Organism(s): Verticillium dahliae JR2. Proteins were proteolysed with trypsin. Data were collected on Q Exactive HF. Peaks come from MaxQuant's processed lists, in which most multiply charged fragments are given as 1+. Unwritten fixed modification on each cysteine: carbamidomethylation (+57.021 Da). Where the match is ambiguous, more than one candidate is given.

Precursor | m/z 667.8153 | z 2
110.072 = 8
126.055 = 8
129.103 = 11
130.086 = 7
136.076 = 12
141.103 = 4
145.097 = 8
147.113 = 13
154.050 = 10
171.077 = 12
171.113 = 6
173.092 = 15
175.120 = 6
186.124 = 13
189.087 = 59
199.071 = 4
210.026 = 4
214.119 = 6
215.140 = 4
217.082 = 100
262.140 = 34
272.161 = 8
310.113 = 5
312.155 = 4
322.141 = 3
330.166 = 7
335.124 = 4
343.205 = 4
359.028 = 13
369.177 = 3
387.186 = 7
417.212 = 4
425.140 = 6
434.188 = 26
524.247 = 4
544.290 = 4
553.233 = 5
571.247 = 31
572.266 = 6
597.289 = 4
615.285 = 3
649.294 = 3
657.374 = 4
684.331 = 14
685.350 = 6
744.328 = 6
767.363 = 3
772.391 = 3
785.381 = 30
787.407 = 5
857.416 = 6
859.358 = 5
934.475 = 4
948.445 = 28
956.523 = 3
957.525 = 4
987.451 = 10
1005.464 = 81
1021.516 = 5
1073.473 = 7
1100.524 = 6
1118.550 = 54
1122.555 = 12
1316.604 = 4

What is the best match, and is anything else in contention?
SELGYTLHGDDK
Match probability: 0.99

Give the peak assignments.
- 147.113: y1
- 262.140: y2
- 434.188: y4
- 571.247: y5
- 684.331: y6
- 785.381: y7
- 948.445: y8
- 1005.464: y9
- 1118.550: y10
- 217.082: b2
- 330.166: b3
- 387.186: b4
- 129.103: y1-H2O
- 130.086: y1-NH3
- 553.233: y5-H2O
- 767.363: y7-H2O
- 987.451: y9-H2O
- 199.071: b2-H2O
- 312.155: b3-H2O
- 369.177: b4-H2O
- 189.087: a2
- 171.113: LG internal
- 215.140: TL internal
- 310.113: HGD internal
- 322.141: GYT internal
- 425.140: HGDD internal
- 110.072: Imm-H
- 136.076: Imm-Y